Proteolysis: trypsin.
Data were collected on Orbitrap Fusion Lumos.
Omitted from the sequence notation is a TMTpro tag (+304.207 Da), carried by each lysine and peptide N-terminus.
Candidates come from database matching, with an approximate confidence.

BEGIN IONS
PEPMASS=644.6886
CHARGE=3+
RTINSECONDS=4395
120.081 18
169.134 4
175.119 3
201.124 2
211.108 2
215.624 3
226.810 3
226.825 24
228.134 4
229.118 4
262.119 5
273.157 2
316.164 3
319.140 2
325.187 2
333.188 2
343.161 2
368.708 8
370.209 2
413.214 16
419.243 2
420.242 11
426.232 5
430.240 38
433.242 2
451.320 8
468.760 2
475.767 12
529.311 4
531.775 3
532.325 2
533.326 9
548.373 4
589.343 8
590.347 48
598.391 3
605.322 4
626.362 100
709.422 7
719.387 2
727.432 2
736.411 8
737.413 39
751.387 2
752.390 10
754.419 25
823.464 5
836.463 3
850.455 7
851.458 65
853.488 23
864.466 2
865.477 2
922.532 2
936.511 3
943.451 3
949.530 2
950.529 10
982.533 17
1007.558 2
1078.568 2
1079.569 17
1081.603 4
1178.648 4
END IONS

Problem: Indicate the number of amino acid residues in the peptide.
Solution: Its length is 15 residues.

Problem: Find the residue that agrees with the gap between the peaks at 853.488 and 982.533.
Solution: Taking the difference yields 129.045, in agreement with glutamate (E), residue mass 129.043.

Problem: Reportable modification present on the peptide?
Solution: None to report.

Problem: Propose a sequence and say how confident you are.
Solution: DLGFNVEVQPVPGTR (prob. 99%)

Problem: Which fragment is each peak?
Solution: 626.362 -> y6 | 851.458 -> b5 | 590.347 -> b3 | 737.413 -> b4 | 430.240 -> y4 | 754.419 -> y7 | 853.488 -> y8 | 120.081 -> immonium F | 1079.569 -> b7 | 982.533 -> y9 | 413.214 -> y4-NH3 | 420.242 -> b1 | 950.529 -> b6 | 533.326 -> b2 | 736.411 -> y7-H2O | 368.708 -> y7-H2O++ | 709.422 -> a4 | 823.464 -> a5 | 262.119 -> FN internal | 228.134 -> VQ internal | 1081.603 -> y10 | 529.311 -> y5 | 1178.648 -> b8 | 229.118 -> VE internal | 175.119 -> y1 | 316.164 -> y3-NH3 | 836.463 -> y8-NH3 | 215.624 -> y4++ | 922.532 -> a6 | 211.108 -> VE-H2O internal | 343.161 -> NVE internal | 325.187 -> VQP internal | 319.140 -> GFN internal | 333.188 -> y3 | 201.124 -> VE-CO internal

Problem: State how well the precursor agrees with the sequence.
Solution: The calculated m/z is 644.6885, so the error is +0.1 ppm.

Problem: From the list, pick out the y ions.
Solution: y1, y3, y4, y5, y6, y7, y8, y9 and y10.

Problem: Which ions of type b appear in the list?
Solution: b1, b2, b3, b4, b5, b6, b7 and b8.

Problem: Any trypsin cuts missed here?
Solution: Count: 0.